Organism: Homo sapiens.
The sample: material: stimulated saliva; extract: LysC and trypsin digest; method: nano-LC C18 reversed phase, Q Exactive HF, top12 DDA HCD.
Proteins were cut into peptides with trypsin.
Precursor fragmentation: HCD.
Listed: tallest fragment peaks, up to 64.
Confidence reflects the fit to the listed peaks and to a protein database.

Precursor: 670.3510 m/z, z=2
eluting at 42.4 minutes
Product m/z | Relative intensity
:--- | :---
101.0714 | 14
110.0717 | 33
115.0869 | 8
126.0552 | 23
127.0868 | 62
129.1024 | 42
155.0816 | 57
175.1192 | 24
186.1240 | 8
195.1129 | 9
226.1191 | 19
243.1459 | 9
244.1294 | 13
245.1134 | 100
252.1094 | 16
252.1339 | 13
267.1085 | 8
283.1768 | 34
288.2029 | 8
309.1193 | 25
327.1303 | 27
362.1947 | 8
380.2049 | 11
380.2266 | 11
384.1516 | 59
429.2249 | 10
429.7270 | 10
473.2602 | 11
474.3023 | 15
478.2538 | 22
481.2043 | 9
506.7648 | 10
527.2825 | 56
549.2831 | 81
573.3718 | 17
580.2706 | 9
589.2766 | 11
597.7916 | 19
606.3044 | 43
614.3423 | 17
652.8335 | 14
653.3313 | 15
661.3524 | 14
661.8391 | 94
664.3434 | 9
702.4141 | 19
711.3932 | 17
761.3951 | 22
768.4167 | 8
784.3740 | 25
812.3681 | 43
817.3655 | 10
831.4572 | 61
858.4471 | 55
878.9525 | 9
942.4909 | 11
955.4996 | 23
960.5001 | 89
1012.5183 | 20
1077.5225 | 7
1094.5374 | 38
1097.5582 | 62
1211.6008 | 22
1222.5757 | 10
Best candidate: KNHEEEVSVLR
ID confidence: confident
Error: -1.3 ppm
Backbone bonds with an ion: 9 of 10
Taxon: Homo sapiens
Order taken from the database: S8-V9
Fragment matches: 110.0717 -> imm(H), 175.1192 -> y1, 226.1191 -> b2-NH3, 243.1459 -> b2, 288.2029 -> y2, 362.1947 -> b3-H2O, 380.2049 -> b3, 474.3023 -> y4, 549.2831 -> y9++, 573.3718 -> y5, 597.7916 -> y10-NH3++, 606.3044 -> y10++, 661.3524 -> precursor-H2O++, 661.8391 -> precursor-NH3++, 702.4141 -> y6, 831.4572 -> y7, 942.4909 -> y8-H2O, 960.5001 -> y8, 1097.5582 -> y9, 1211.6008 -> y10